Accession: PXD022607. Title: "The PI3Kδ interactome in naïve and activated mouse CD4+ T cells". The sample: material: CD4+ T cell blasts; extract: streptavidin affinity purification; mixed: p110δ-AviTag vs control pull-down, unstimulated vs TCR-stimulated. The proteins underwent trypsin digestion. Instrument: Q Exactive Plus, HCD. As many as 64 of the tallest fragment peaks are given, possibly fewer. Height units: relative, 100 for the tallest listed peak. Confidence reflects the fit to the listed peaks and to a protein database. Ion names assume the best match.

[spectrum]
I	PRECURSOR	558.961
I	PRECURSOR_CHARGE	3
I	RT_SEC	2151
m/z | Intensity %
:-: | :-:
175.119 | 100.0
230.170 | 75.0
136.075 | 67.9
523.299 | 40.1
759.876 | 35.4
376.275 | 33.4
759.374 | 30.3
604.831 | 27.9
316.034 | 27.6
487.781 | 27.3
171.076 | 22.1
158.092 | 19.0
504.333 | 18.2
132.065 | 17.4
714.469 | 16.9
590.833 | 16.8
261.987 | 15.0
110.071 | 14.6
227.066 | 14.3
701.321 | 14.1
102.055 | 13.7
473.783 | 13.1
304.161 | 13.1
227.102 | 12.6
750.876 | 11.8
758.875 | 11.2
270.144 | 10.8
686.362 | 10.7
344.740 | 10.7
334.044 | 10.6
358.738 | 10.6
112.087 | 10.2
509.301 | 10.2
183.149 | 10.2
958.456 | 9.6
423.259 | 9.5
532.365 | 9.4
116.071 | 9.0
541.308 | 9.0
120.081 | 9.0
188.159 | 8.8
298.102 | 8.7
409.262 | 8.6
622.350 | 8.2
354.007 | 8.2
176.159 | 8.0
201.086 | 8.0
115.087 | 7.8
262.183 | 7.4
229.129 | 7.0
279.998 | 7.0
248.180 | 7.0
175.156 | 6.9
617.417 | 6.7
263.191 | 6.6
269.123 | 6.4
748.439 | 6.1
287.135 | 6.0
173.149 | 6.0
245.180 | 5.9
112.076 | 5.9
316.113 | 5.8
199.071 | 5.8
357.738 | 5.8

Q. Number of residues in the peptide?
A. Its length is 9 residues.

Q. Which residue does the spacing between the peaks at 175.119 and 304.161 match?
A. A residue mass of 129.043, that of glutamate (E), matches the observed gap of 129.042.

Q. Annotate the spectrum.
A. 175.119 = y1; 230.170 = cleaved tag; 136.075 = imm. Y; 523.299 = b5++; 604.831 = b6++; 487.781 = b4++; 158.092 = y1-NH3; 701.321 = y5; 102.055 = imm. E; 304.161 = y2; 750.876 = b8++; 686.362 = b7++; 358.738 = b2++; 112.087 = imm. R-NH3; 423.259 = b3++; 287.135 = y2-NH3

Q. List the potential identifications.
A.
- (tmt)-K(tmt)EEEAYYER (confidence 99%)

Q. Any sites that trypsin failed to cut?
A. Number missed: 1, directly after K1.

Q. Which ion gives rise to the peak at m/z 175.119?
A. m/z 175.119 is due to y1, that is, the last residue (R), charge 1+.

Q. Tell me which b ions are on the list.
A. b2, b3, b4, b5, b6, b7 and b8.

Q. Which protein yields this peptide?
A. Pre-mRNA-splicing factor 18 (Prpf18, Q8BM39), residues 36 to 44.